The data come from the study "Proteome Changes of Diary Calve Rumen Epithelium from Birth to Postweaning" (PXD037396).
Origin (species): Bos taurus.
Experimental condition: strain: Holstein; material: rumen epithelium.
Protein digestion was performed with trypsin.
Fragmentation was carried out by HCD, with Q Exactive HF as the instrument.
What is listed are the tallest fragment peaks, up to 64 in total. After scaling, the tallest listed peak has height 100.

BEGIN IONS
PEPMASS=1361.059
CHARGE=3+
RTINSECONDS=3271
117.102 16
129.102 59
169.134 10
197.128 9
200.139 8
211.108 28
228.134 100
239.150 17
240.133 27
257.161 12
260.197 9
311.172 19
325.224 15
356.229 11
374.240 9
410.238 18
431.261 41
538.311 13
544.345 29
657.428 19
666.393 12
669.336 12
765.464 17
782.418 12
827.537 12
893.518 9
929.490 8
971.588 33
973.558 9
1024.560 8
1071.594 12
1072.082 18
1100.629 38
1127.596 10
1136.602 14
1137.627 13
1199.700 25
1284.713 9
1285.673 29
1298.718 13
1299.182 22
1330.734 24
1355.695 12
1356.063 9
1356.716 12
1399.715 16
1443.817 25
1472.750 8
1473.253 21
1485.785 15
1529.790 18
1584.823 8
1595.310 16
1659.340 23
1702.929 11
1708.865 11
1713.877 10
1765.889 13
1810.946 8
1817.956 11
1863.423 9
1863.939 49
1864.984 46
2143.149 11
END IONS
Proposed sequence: VQKPVNVQMLFSNPLDEPVKDC(cam)VLMVEGSGLLLGNLK, confident
Modifications: carbamidomethylation on C22; Theoretical neutral mass: 4080.1462 Da; Explained intensity: 61%; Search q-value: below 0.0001; Organism: Bos taurus; Measured neutral mass: 4080.155 Da; Residues the ladder does not order: V1-Q2, P4-N6, P14-D16, P18-K20, C22-V23, G28-S29, G30-L31, L36-K37
Peak assignments: 228.134 is b2 | 129.102 is y1-H2O | 431.261 is y4 | 1100.629 is y11 | 971.588 is y10 | 544.345 is y5 | 211.108 is b2-NH3 | 1199.700 is y12 | 1443.817 is y14 | 1330.734 is y13 | 1473.253 is y27^2 13C | 657.428 is y6 | 311.172 is internal-PVN | 410.238 is internal-PVNV | 765.464 is b7 | 325.224 is internal-KPV | 1485.785 is b13 | 1071.594 is y20^2 | 666.393 is b6 | 669.336 is internal-PVNVQM | 257.161 is internal-QK | 827.537 is y8 | 1355.695 is y25^2 | 1817.956 is y17 | 1702.929 is y16 | 356.229 is b3 | 1127.596 is y21-NH3^2 | 169.134 is internal-PV-CO | 1284.713 is b11 | 260.197 is y2 | 374.240 is y3 | 893.518 is b8 | 197.128 is internal-PV | 1810.946 is b16 | 200.139 is a2 | 1024.560 is b9 | 1472.750 is y27^2